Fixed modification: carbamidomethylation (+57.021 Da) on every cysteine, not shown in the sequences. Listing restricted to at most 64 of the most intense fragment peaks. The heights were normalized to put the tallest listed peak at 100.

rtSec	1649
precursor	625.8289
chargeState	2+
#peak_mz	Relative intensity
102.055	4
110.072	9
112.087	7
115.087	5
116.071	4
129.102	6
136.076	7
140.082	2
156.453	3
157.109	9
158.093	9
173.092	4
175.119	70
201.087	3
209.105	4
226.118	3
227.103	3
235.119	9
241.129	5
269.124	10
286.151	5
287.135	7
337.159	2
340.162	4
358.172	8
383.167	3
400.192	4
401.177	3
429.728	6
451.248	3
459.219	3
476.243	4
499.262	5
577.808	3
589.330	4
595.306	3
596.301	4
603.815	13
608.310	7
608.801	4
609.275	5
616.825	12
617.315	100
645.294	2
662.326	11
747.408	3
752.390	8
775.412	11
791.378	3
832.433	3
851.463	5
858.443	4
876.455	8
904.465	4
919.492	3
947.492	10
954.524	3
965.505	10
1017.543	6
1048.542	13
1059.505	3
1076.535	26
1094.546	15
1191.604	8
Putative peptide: RENVYLTAER
Match probability: 0.99
Could also be: nothing close
Modified residues: none | Precursor mass error: +1.4 ppm | Share of listed intensity explained: 75% | Cleavages seen: 9 of 9 | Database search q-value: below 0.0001 | Source protein: Retinol dehydrogenase 10 (RDH10, Q8IZV5) | Position in protein: 122-131 | Taxon: Homo sapiens | Precursor neutral mass: 1249.643 Da
Interpreted peaks:
* 102.055 = imm(E)
* 112.087 = imm(R-NH3)
* 136.076 = imm(Y)
* 157.109 = y1-H2O
* 158.093 = y1-NH3
* 173.092 = int TA
* 175.119 = y1
* 201.087 = int AE
* 269.124 = b2-NH3
* 286.151 = b2
* 287.135 = y2-NH3
* 358.172 = y3-NH3
* 383.167 = b3-NH3
* 400.192 = b3
* 429.728 = b7-H2O++
* 459.219 = y4-NH3
* 476.243 = y4
* 499.262 = b4
* 589.330 = y5
* 616.825 = precursor-H2O++
* 617.315 = precursor-NH3++
* 645.294 = b5-NH3
* 662.326 = b5
* 752.390 = y6
* 775.412 = b6
* 851.463 = y7
* 858.443 = b7-H2O
* 876.455 = b7
* 947.492 = b8
* 965.505 = y8
* 1048.542 = a9
* 1059.505 = b9-NH3
* 1076.535 = b9
* 1094.546 = y9

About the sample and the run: Sample: Homo sapiens. Sample details: material: tumor tissue; clinical group: papillary craniopharyngioma. Enzyme used for proteolysis: trypsin. Which instrument and fragmentation? Q Exactive Plus and HCD.